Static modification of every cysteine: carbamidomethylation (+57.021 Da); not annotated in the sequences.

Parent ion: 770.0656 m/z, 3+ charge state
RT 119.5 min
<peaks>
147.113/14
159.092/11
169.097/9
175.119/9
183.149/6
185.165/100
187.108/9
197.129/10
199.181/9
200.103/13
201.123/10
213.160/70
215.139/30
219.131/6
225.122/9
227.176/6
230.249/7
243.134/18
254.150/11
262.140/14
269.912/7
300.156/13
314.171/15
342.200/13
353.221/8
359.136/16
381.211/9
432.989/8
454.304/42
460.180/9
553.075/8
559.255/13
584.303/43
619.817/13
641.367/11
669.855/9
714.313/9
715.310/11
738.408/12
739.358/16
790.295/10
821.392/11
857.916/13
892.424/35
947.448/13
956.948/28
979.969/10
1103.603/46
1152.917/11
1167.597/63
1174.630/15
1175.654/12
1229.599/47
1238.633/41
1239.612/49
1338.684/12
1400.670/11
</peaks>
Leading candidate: VLEATGWDVVAPANFHM[Oxidation]PPLK
ID confidence: good, 90%
PTMs: oxidation on M17 | Elemental formula: C107H162N26O29S | Precursor mass error: +1.2 ppm | Intensity explained: 48% | Backbone bonds with an ion: 8 of 20 | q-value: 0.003 | Species: Bdellovibrio bacteriovorus | Order not shown by the fragments: V1-L2, A4-V10, A13-F15, H16-M17, P18-L20
Peaks accounted for:
185.165: a2
213.160: b2
1167.597: y10
1103.603: y10-CH4SO
584.303: y10++
454.304: y4
1238.633: b12
359.136: internal GWD
314.171: internal LEA
1174.630: y11-CH4SO
147.113: y1
619.817: y11++
342.200: b3
738.408: y6
159.092: immonium W
460.180: internal TGWD

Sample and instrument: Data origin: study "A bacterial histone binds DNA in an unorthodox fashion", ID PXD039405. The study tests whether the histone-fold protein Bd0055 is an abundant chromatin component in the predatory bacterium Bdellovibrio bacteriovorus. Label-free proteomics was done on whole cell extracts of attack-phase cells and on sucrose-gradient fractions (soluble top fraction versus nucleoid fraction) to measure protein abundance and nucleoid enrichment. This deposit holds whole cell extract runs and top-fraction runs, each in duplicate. Sample details: organism: Bdellovibrio bacteriovorus; material: cells; extract: whole cell extract; method: Q Exactive, HCD, 120 min gradient. Digestion: trypsin. Fragmentation was carried out by HCD.